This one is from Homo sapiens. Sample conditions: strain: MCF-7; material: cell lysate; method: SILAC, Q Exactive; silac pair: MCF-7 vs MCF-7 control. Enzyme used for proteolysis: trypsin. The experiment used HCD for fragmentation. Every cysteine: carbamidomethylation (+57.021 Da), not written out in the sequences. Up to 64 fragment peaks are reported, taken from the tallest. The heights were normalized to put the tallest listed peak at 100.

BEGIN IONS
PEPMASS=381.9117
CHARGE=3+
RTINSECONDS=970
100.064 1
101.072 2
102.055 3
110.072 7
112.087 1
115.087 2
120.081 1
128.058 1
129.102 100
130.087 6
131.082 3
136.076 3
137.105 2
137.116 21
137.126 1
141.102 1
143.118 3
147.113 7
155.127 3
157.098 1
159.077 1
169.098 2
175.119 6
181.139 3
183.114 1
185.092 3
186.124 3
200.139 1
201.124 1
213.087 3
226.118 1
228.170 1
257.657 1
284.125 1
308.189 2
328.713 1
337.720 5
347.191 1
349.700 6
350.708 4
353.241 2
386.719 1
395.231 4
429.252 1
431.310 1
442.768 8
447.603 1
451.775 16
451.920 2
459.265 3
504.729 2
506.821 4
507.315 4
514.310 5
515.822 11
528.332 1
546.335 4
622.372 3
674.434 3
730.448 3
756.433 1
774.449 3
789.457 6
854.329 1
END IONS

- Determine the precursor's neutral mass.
  First m/z − 1.00728, then × 3: 1142.713 Da.

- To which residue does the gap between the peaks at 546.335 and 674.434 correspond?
  The two peaks differ by 128.099; this matches lysine (K), residue mass 128.095.

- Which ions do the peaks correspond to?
    147.11 y1 +K
  431.31 y3 +RK
  546.34 y4 +D
  674.43 y5 +K
  337.72 y5^2
  789.46 y6 +D
  395.23 y6^2
  451.78 y7^2 +L
  515.82 y8^2 +K
  129.10 y1-H2O
  130.09 y1-NH3
  328.71 y5-H2O^2
  386.72 y6-NH3^2
  442.77 y7-H2O^2
  506.82 y8-H2O^2
  112.09 Imm-R-NH3

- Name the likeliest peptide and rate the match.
  LKLDKDRKK - confident, 99%

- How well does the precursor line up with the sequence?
  Theory gives m/z 381.9118; the error is then -0.2 ppm.

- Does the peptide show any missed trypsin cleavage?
  missed=4; after K2, K5, R7 and K8.